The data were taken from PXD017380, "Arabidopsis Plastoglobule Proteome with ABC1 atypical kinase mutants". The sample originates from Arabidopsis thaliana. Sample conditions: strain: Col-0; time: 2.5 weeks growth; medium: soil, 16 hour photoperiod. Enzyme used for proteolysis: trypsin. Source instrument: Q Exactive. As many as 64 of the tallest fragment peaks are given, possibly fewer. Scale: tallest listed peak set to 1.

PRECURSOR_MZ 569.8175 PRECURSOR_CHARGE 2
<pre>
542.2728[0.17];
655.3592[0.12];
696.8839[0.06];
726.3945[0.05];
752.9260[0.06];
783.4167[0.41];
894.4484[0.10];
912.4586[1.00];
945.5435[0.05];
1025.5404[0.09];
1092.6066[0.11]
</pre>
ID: LIEGALGYFR (very strong, 99%)
Mods: none; Elemental formula: C54H83N13O14; Calculated monoisotopic mass: 1137.6182 Da; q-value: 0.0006; Observed mass: 1137.620 Da
Ion assignments:
y4	542.27
y5	655.36
y6	726.39
y7	783.42
y8-H2O	894.45
y8	912.46
y9	1025.54